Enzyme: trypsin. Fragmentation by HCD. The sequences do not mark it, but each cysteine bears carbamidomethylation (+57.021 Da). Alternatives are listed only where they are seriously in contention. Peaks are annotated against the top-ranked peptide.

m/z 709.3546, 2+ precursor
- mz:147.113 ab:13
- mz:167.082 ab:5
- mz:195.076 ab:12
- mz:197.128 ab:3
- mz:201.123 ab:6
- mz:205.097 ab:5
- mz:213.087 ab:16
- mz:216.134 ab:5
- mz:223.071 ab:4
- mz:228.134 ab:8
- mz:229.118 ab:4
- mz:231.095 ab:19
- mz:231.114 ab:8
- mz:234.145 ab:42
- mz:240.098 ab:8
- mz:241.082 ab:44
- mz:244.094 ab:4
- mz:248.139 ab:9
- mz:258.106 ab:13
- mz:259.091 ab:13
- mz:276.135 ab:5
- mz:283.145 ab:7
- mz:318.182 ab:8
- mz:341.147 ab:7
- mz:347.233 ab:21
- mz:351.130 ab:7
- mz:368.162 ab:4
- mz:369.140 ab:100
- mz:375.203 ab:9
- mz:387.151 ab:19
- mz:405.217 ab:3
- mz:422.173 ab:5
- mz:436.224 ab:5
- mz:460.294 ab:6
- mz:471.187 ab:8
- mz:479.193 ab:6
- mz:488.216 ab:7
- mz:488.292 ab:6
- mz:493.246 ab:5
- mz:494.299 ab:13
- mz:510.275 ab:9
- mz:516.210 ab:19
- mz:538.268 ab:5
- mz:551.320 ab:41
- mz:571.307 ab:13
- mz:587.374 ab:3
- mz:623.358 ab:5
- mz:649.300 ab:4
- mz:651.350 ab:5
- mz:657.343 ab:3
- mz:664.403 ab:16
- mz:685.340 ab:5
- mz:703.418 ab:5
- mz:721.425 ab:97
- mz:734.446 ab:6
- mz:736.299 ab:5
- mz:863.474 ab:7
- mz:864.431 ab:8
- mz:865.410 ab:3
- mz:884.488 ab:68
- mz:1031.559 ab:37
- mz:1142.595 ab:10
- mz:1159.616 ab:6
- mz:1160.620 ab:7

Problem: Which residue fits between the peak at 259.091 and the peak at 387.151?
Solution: Observed 128.060, residue mass 128.059, matched to glutamine (Q).

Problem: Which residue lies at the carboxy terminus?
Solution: Residue: lysine (K).

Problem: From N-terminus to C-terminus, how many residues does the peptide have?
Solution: 12 amino acid residues.

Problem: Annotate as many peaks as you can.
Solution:
ion	m/z
y_1	147.113
y_2	234.145
y_3	347.233
y_4	494.299
y_5	551.320
y_6	664.403
y_7	721.425
y_8	884.488
y_9	1031.559
y_10	1159.616
b_2	259.091
b_3	387.151
y_2-H2O	216.134
y_7-H2O	703.418
y_10-NH3	1142.595
y_10-H2O(2+)	571.307
b_2-H2O	241.082
b_3-H2O	369.140
b_4-H2O	516.210
b_6-H2O	736.299
a_2	231.095
int(LS)	201.123
int(GF)	205.097
int(GLG)	228.134
int(EQ-H2O)	240.098
int(QF-CO)	248.139
int(EQ)	258.106
int(QF)	276.135
int(LGF)	318.182
int(FYG)	368.162
int(GLGF)	375.203
int(GFLS)	405.217
y_10 13C	1160.620

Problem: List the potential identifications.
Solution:
* EEQFYGLGFLSK, 99%

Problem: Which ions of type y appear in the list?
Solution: y1, y2, y3, y4, y5, y6, y7, y8, y9 and y10.

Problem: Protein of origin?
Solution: Uncharacterized protein (B9G79_12220, A0A1Z3N9Z4, Bdellovibrio bacteriovorus), residues 170 to 181.